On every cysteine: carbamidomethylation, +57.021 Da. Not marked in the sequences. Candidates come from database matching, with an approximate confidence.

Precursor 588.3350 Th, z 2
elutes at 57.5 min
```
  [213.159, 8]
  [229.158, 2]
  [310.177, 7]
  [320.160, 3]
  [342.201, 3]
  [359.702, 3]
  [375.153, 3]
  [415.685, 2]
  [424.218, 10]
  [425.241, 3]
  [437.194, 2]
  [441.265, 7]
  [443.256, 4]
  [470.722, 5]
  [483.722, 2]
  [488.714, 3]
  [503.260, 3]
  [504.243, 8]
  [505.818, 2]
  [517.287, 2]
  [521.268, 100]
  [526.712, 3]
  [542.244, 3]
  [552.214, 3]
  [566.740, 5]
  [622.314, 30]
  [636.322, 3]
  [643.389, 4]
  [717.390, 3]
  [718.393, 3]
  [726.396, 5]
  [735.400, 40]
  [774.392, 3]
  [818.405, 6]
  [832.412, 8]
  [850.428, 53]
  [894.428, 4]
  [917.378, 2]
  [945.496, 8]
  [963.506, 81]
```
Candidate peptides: {"VILDLTPNYK": "confident, 99%"}
Modifications: none; Precursor mass error: -3.7 ppm; Bonds covered: 7 of 9; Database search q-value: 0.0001; Protein match: SLC3A2 protein (SLC3A2, Q08DL0); Measured neutral mass: 1174.655 Da; Order taken from the database: V1-I2, Y9-K10
Annotation: 521.268 -> y4 | 963.506 -> y8 | 850.428 -> y7 | 735.400 -> y6 | 622.314 -> y5 | 424.218 -> y3 | 945.496 -> y8-H2O | 504.243 -> y4-NH3 | 213.159 -> b2 | 832.412 -> y7-H2O | 441.265 -> b4 | 310.177 -> y2 | 342.201 -> int. ILD | 503.260 -> y4-H2O | 717.390 -> y6-H2O

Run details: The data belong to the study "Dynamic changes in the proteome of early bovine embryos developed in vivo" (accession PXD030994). The sample was prepared from Bos taurus. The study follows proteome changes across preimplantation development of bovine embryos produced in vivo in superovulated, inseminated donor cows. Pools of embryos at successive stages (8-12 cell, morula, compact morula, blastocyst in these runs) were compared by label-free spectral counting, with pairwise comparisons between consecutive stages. Recorded for this sample: strain: Holstein (donor dams); material: pooled embryos; setting: developed in vivo; time: blastocyst. The proteins were cleaved with trypsin. Acquisition was done on timsTOF Pro.